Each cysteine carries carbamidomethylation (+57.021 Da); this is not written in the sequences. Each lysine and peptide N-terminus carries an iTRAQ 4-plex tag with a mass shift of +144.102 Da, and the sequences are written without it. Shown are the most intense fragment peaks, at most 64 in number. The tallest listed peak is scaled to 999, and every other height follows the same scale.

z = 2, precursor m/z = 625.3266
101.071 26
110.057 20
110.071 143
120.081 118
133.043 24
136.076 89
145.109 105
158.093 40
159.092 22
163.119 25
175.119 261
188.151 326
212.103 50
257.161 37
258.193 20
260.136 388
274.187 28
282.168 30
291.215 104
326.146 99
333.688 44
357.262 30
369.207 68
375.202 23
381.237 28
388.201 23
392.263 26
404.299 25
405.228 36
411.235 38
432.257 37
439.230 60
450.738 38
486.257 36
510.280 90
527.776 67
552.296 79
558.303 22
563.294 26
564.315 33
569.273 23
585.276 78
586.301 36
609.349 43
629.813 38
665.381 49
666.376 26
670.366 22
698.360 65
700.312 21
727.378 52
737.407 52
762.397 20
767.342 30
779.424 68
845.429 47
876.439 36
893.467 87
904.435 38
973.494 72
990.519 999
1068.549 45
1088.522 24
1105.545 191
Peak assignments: 175.12: y1 +R, 274.19: y2 +V, 405.23: y3 +M, 552.30: y4 +F, 665.38: y5 +L, 779.42: y6 +N, 893.47: y7 +N, 990.52: y8 +P, 260.14: b1 +D, 585.28: b4 +PNN, 698.36: b5 +L, 845.43: b6 +F, 158.09: y1-NH3, 257.16: y2-NH3, 388.20: y3-NH3, 762.40: y6-NH3, 876.44: y7-NH3, 973.49: y8-NH3, 670.37: a5, 212.10: int(PN), 326.15: int(PNN), 375.20: int(NLF), 439.23: int(PNNL), 586.30: int(PNNLF), 120.08: Imm-F, 145.11: tag ion
Hits: {"DPNNLFMVR": 0.99}
Mods: only the fixed ones
Molecular formula: C52[13C]3H88N15[15N]O15S
Bonds covered: 8 of 8
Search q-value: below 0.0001
Source protein: 26S proteasome non-ATPase regulatory subunit 2 (Psmd2, Q8VDM4)
Protein's organism: Mus musculus
Order not shown by the fragments: none

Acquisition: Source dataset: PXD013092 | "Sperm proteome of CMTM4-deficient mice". The material is from Mus musculus. Experimental condition: material: sperm; itraq mix: Cmtm4 knockout and wild type. Proteolytic enzyme: trypsin. Instrument of acquisition: Q Exactive.